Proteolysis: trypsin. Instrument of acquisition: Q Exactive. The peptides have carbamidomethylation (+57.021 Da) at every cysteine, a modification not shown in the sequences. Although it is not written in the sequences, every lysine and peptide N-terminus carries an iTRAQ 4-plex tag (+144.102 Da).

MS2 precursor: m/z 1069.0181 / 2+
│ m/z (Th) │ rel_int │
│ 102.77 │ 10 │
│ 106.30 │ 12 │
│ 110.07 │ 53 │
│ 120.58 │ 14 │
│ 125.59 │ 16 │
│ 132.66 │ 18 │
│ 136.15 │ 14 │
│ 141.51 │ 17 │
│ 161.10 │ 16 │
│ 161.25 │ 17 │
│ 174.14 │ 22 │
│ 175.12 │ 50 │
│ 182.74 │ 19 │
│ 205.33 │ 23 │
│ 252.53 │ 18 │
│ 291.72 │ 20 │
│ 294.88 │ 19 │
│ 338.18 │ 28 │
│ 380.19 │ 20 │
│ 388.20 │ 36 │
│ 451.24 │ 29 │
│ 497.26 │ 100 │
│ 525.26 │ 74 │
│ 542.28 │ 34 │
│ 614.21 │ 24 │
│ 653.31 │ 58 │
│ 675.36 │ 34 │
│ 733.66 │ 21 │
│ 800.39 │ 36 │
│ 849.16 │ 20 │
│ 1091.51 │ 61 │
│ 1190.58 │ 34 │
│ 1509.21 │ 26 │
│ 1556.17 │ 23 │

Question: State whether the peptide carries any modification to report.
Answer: No, nothing to report.

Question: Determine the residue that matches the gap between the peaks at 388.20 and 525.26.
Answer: The step is 137.06; histidine (H) has residue mass 137.06 and matches it.

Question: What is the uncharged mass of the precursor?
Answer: Multiplying (m/z − 1.00728) by 2 gives a neutral mass of 2136.022 Da.

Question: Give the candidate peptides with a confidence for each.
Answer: GEGHQFFVGTEESHIYR [0.99]

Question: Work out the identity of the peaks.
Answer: 175.12 -> y1 +R, 338.18 -> y2 +Y, 675.36 -> y5 +SHI, 1091.51 -> y9, 1190.58 -> y10 +V, 388.20 -> b3 +GEG, 525.26 -> b4 +H, 653.31 -> b5 +Q, 800.39 -> b6 +F, 174.14 -> a1, 497.26 -> a4, 110.07 -> H immonium

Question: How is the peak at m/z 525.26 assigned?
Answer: The signal at m/z 525.26 corresponds to b4, namely the first 4 residues (GEGH), charge 1+.

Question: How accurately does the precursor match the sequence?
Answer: Error in ppm: +3.3 (calculated m/z 1069.0146).